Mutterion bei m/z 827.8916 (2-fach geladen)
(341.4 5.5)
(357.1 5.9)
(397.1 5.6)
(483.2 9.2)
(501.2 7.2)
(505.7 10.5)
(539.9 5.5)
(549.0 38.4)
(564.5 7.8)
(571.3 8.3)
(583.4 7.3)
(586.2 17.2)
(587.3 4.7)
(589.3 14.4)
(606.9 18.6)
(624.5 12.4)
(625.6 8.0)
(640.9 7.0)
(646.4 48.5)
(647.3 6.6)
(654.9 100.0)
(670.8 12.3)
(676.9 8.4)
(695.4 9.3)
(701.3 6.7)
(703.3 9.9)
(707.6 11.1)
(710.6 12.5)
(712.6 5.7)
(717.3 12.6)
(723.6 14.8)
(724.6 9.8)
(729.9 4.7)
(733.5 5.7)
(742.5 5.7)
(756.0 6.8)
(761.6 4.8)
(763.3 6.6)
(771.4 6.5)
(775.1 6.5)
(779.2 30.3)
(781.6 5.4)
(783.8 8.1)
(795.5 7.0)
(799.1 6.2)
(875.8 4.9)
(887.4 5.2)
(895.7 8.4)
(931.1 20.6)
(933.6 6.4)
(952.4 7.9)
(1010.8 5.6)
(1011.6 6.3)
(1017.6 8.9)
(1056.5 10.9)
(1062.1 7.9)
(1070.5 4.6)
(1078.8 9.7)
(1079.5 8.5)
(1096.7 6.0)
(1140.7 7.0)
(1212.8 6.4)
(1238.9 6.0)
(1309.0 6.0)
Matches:
#1 GSSDPDSNGDVHKLAR: high, 99%
Theoretical neutral mass: 1653.7707 Da
Error: -1.2 ppm
Cleavages seen: 8 of 15
Observed mass: 1653.769 Da
Order taken from the database: G1-S2, P5-D6, G9-D10, H12-R16
Matched peaks:
mz,ion
341.4,y3-H2O
505.7,y9++
549.0,y10++
624.5,y5
646.4,b7
647.3,b7 isotope
654.9,y12++
712.6,y13++
723.6,y6
742.5,b8-H2O
756.0,y14++
895.7,y8
1078.8,y10-H2O
1096.7,y10

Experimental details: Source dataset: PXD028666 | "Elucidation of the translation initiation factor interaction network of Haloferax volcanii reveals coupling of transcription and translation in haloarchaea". Biological source: Haloferax volcanii. Conditions of this sample: material: cytoplasmic extract, nickel affinity eluate; extract: His6-tag co-affinity isolation, tryptic digest. Protease: trypsin. Instrument: LTQ Orbitrap Velos, CID. The fragment scans are low resolution (about ±0.5 m/z).